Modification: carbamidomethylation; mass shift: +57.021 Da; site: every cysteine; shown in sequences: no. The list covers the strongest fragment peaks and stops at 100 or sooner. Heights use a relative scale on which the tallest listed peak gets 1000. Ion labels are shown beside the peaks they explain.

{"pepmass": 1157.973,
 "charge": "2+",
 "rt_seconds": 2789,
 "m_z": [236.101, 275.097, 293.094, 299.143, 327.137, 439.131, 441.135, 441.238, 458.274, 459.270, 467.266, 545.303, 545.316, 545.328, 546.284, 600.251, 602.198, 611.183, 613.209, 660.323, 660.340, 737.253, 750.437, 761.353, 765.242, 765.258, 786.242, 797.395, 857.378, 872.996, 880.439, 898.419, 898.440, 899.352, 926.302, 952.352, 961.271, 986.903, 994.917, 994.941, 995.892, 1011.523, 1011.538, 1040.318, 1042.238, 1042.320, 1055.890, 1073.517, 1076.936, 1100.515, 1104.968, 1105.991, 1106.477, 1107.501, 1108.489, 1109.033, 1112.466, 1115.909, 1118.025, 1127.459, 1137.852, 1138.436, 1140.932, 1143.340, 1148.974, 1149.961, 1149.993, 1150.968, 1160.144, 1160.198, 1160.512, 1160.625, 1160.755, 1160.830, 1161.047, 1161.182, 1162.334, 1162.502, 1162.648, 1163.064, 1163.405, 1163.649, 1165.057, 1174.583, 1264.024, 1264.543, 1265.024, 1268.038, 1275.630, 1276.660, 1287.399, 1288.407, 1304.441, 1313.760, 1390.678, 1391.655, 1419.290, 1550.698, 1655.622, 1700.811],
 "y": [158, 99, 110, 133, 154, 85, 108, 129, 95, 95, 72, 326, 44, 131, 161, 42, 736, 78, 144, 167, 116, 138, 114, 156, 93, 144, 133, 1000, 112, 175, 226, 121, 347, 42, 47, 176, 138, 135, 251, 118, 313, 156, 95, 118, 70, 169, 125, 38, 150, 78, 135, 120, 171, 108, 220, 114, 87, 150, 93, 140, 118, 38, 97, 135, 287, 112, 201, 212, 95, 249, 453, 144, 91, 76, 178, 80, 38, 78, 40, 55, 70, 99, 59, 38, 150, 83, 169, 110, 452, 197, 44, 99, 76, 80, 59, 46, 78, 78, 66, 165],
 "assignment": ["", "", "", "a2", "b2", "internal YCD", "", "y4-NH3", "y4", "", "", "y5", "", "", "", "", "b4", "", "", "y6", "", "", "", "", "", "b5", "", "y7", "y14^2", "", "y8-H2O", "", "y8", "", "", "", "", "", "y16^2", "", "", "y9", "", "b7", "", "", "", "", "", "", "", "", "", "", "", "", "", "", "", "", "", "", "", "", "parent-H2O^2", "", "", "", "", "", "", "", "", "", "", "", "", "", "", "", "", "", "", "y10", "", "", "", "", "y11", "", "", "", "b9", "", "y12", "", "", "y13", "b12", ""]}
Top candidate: YYCDYCDTYLTHDSPSVR
How sure: secure
Modified residues: only the fixed ones
Formula: C100H139N25O35S2
Calculated monoisotopic mass: 2313.9307 Da
Measured neutral mass: 2313.931 Da
Order not fixed by the main ion series: C3-D4, P15-R18

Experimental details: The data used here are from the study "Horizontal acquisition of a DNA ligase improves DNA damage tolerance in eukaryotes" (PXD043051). The sample derives from Adineta vaga. Sample details: material: whole animal soluble protein extract. The peptides result from digestion with trypsin. Spectra were acquired on timsTOF Pro.